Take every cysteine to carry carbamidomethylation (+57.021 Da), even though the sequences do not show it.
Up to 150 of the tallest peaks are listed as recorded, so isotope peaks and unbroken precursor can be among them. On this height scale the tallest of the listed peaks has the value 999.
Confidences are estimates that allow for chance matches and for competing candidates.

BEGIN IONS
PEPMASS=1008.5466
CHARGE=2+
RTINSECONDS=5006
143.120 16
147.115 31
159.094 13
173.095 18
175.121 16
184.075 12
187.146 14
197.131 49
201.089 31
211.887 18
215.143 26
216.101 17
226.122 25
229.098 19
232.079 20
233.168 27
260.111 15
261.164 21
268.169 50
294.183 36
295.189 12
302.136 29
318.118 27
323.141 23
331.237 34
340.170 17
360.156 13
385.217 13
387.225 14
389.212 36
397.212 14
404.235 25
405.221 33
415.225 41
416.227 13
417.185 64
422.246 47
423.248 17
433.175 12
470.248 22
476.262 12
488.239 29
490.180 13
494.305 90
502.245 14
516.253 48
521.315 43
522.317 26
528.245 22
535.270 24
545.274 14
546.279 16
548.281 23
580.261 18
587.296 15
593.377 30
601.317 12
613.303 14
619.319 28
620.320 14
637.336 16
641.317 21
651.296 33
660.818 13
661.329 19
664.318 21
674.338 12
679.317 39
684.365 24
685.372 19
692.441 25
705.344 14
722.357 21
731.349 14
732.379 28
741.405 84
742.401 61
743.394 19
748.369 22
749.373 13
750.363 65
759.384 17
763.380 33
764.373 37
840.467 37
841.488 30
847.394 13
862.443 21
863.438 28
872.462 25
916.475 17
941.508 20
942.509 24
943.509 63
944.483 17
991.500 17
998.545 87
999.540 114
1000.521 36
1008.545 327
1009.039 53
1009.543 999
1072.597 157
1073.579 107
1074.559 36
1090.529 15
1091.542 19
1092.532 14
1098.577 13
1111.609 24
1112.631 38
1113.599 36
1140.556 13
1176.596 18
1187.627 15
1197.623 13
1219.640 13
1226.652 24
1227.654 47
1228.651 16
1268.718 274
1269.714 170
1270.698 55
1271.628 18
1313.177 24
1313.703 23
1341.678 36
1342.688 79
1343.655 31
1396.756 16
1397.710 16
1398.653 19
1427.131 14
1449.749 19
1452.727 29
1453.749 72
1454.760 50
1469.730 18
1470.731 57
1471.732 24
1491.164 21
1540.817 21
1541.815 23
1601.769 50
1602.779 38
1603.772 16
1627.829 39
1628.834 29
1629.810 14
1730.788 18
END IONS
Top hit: FIQSSGQPVPLVVESCIR
Probability correct: 99%
PTMs: only the fixed ones
Theoretical neutral mass: 2015.0510 Da
Error: +13.7 ppm
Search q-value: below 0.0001
Protein: Rho GTPase-activating protein 4 (ARHGAP4, P98171)
Peak assignments: y1 (175.121), y4 (535.270), y5 (664.318), y6 (763.380), y7 (862.443), y9 (1072.597), y11 (1268.718), y12 (1396.756), y14 (1540.817), y15 (1627.829), b2 (261.164), b3 (389.212), b4 (476.262), b7 (748.369), b9 (944.483), b5-H2O (545.274), b7-NH3 (731.349), a2 (233.168), p-H2O^2 (999.540), p^2 (1008.545), internal PVP (294.183), internal QSSG (360.156), internal QPVP (422.246), internal PVP isotope (295.189), internal QPVP isotope (423.248), b7 isotope (749.373), p^2 isotope (1009.039), y11 isotope (1269.714), y14 isotope (1541.815), y15 isotope (1628.834)

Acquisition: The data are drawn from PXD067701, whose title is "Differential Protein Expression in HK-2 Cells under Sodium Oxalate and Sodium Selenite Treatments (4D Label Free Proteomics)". The sample was prepared from Homo sapiens. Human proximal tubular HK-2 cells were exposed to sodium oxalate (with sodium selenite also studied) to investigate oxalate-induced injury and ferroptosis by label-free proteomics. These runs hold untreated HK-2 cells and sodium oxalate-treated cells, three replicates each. Experimental condition: strain: HK-2; material: cells. Proteins were subjected to digestion with trypsin. Fragment spectra were generated by HCD and measured on Q Exactive.